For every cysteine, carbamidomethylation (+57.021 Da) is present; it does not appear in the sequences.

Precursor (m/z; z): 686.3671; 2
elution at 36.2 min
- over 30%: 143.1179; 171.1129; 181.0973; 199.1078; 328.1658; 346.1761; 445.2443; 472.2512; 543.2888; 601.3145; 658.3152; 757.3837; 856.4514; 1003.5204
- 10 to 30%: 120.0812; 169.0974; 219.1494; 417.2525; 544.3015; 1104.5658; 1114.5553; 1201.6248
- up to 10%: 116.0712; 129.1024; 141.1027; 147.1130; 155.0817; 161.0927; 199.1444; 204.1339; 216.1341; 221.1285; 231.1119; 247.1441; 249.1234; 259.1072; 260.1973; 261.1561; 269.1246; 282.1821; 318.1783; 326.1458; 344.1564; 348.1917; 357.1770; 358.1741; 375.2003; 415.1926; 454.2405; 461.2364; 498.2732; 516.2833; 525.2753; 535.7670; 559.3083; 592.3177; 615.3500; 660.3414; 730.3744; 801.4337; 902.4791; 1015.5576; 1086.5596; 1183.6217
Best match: AVPTFVVDAPGGGGK
Certainty: 0.99
Molecular formula: C62H98N16O19; Theoretical neutral mass: 1370.7194 Da; Backbone bonds with an ion: 13 of 14; Measured neutral mass: 1370.720 Da; Termini: one end was not made by the enzyme
What each peak is: imm(F) (120.0812), y1-18 (129.1024), AP-28 internal (141.1027), a2 (143.1179), y1 (147.1130), PG internal (155.0817), AP internal (169.0974), b2 (171.1129), PT-18 internal (181.0973), PT internal (199.1078), VV internal (199.1444), y2 (204.1339), FV-28 internal (219.1494), TF-28 internal (221.1285), TF-18 internal (231.1119), FV internal (247.1441), TF internal (249.1234), y3 (261.1561), PGGG internal (269.1246), y4 (318.1783), PGGGG internal (326.1458), PTF-18 internal (328.1658), PTF internal (346.1761), TFV internal (348.1917), y5-17 (358.1741), y5 (375.2003), VPTF internal (445.2443), FVVD internal (461.2364), y6 (472.2512), b5-18 (498.2732), b5 (516.2833), y7 (543.2888), y13^2 (601.3145), b6 (615.3500), y8 (658.3152), y9 (757.3837), y10 (856.4514), y11 (1003.5204), y12-18 (1086.5596), y12 (1104.5658), y13-18 (1183.6217), y13 (1201.6248)

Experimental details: The peptides come from proteins digested with trypsin. Measured on Q Exactive HF (HCD).